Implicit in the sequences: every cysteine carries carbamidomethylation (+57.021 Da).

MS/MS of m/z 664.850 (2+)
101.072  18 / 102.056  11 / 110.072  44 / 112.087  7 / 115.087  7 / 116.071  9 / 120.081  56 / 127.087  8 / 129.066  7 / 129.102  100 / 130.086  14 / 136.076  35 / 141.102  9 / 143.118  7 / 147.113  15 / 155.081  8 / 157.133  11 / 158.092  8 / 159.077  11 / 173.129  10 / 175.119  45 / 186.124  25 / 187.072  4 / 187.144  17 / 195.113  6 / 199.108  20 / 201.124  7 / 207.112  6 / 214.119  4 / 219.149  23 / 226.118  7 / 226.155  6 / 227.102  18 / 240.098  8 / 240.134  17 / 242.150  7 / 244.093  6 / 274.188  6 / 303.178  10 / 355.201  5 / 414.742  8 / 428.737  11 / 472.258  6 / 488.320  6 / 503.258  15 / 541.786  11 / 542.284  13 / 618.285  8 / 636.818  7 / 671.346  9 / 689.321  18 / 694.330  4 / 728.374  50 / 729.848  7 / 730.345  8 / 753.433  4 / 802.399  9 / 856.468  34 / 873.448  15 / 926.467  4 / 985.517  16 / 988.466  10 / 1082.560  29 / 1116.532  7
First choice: VFPEKGYSFVR
Match confidence: 0.90
Lower-ranked matches: none close
Mods: none; Formula: C64H93N15O16; Theoretical neutral mass: 1327.6925 Da; From protein: Nucleolysin TIAR (TIAL1, Q01085); Protein positions: 236-246; Neutral mass: 1327.685 Da; Stretches of unproven order: V1-F2, Y7-F9
What each peak is:
101.072  18 = ? / 102.056  11 = immonium E / 110.072  44 = ? / 112.087  7 = immonium R-NH3 / 115.087  7 = ? / 116.071  9 = ? / 120.081  56 = immonium F / 127.087  8 = ? / 129.066  7 = ? / 129.102  100 = ? / 130.086  14 = ? / 136.076  35 = immonium Y / 141.102  9 = ? / 143.118  7 = ? / 147.113  15 = ? / 155.081  8 = ? / 157.133  11 = ? / 158.092  8 = y1-NH3 / 159.077  11 = ? / 173.129  10 = ? / 175.119  45 = y1 / 186.124  25 = ? / 187.072  4 = ? / 187.144  17 = ? / 195.113  6 = ? / 199.108  20 = ? / 201.124  7 = ? / 207.112  6 = ? / 214.119  4 = ? / 219.149  23 = a2 / 226.118  7 = ? / 226.155  6 = ? / 227.102  18 = ? / 240.098  8 = ? / 240.134  17 = ? / 242.150  7 = ? / 244.093  6 = ? / 274.188  6 = y2 / 303.178  10 = ? / 355.201  5 = PEK internal / 414.742  8 = ? / 428.737  11 = y7++ / 472.258  6 = ? / 488.320  6 = ? / 503.258  15 = ? / 541.786  11 = y9++ / 542.284  13 = y9++ isotope / 618.285  8 = ? / 636.818  7 = ? / 671.346  9 = y5 / 689.321  18 = ? / 694.330  4 = ? / 728.374  50 = y6 / 729.848  7 = ? / 730.345  8 = ? / 753.433  4 = ? / 802.399  9 = ? / 856.468  34 = y7 / 873.448  15 = ? / 926.467  4 = ? / 985.517  16 = y8 / 988.466  10 = ? / 1082.560  29 = y9 / 1116.532  7 = ?

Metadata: The sample was taken from Homo sapiens. Recorded for this sample: material: primary fibroblasts; treatment: untreated control; extract: nuclear protein fraction; method: LC-MS/MS Q Exactive, data-dependent, label-free. Proteolysis was carried out with trypsin. Fragmentation technique: HCD.